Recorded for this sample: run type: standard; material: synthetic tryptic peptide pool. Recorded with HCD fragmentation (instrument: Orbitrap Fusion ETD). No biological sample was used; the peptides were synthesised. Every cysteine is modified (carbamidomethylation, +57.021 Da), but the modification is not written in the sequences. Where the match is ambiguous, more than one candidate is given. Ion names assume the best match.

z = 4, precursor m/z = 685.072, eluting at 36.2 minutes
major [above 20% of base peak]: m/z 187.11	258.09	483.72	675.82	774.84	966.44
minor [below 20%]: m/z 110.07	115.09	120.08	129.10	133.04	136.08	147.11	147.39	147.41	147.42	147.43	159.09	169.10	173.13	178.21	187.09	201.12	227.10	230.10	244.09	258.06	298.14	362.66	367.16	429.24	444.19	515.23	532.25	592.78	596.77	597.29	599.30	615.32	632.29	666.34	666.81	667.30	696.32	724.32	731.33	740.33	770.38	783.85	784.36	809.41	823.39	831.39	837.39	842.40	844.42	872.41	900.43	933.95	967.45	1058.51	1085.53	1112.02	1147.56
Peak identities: y2 +PA 187.11; y4 +PC 444.19; y5 +A 515.23; y9 872.41; y10 +W 1058.51; b6 724.32; b6++ 362.66; b7 +L 837.39; b8 +E 966.44; b8++ 483.72; b9++ +P 532.25; b10++ +E 596.77; b11++ +A 632.29; b13++ +SE 740.33; b14++ +S 783.85; b20++ 1112.02; b21++ +A 1147.56; y2-H2O 169.10; b12-H2O++ 666.81; b12-NH3++ 667.30; b13-H2O++ 731.33; b14-H2O++ 774.84; b15-H2O++ 831.39; a6 696.32; a7 809.41; internal SI-CO 173.13; internal SI 201.12; internal EP 227.10; internal PC-CO 230.10; internal PC 258.09; internal PEA 298.14; Imm-H 110.07; Imm-F 120.08; Imm-C(cam) 133.04; Imm-W 159.09; b14++ isotope 784.36; b8 isotope 967.45
Best candidate: HSQHSFLEPEASESIWKTGAAPCPA (confidence 99%)
Formula: C120H177N33O39S
Explained intensity: 73%
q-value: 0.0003
Termini: one end was not made by the enzyme
Order not fixed by the main ion series: H1-F6, S12-E13, K17-A20, P22-C23, P24-A25